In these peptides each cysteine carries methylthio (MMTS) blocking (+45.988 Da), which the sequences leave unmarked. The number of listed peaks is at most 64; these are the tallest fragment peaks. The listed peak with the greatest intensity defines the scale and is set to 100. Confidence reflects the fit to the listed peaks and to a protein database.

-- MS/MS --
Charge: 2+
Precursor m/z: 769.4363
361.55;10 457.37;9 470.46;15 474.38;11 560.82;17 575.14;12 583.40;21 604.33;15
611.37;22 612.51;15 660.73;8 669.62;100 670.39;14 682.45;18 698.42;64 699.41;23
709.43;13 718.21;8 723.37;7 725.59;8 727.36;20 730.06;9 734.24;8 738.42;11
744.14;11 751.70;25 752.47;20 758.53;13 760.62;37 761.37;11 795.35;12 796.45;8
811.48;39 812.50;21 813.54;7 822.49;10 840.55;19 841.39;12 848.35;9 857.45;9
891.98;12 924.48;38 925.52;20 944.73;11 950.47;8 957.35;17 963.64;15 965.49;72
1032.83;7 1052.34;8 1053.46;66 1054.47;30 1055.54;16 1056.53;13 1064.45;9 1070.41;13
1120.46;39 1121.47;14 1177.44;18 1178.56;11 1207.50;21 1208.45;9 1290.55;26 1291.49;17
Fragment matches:
474.38 y4
611.37 y5
698.42 y6
811.48 y7
924.48 y8
1053.46 y9
669.62 y13++
727.36 b8
840.55 b9
1064.45 b11
1177.44 b12
1290.55 b13
709.43 b8-H2O
822.49 b9-H2O
457.37 y4-NH3 or a6
760.62 precursor-H2O++
699.41 y6 13C
812.50 y7 13C
841.39 b9 13C
925.52 y8 13C
1054.47 y9 13C
1178.56 b12 13C
1291.49 b13 13C
Potential peptides:
- AEGGGIELISHIITK (confidence 0.99)
Chemical formula: C68H116N18O22; Monoisotopic mass: 1536.8512 Da; Precursor mass error: +4.5 ppm; Explained intensity: 51%; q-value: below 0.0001; Observed mass: 1536.858 Da

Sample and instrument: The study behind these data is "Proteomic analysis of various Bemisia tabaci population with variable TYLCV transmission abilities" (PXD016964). Origin (species): Bemisia tabaci. Experimental condition: material: whole adult insects; medium: cotton seedlings. Enzymatic digestion was performed using trypsin. What were the spectra measured on? LTQ Orbitrap Velos. Fragment m/z values are accurate only to about 0.5.